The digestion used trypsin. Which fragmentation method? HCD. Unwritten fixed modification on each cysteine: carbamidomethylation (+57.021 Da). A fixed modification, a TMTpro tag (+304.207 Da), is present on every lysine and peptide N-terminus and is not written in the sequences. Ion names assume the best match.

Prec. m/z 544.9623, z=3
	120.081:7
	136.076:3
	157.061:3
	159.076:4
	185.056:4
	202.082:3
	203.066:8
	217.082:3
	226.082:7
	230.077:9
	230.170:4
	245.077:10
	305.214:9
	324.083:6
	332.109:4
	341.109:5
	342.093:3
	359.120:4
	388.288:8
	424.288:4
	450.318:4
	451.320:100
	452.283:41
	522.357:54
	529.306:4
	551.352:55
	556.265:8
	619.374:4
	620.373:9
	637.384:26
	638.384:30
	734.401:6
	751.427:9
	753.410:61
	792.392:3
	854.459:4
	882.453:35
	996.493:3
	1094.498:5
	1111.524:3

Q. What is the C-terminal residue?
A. Residue: lysine (K).

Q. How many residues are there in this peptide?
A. 9 residues in total.

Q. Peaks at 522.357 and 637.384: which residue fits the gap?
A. It works out to 115.027, which fits aspartate (D) (residue mass 115.027).

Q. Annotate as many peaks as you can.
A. 120.08 (imm F); 185.06 (SD-H2O internal); 202.08 (ND-CO internal); 203.07 (SD internal); 217.08 (DE-CO internal); 230.08 (ND internal); 245.08 (DE internal); 305.21 (tag ion); 332.11 (SDE internal); 341.11 (DEN-H2O internal); 359.12 (DEN internal); 424.29 (a1); 451.32 (y1); 452.28 (b1); 522.36 (y2); 551.35 (b2); 619.37 (y3-H2O); 620.37 (b3-H2O); 637.38 (y3); 638.38 (b3); 734.40 (y4-NH3); 751.43 (y4); 753.41 (b4); 854.46 (a5); 882.45 (b5); 996.49 (b6); 1094.50 (b7-NH3); 1111.52 (b7)

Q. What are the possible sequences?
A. FVSDENDAK [0.99]

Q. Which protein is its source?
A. ATP-dependent RNA helicase DDX39A (Ddx39a, Q8VDW0), residues 389 to 397; the same sequence is also encoded elsewhere (other genes: 1).

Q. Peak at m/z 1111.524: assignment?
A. At m/z 1111.524: b7, corresponding to the first 7 residues (FVSDEND), charge 1+.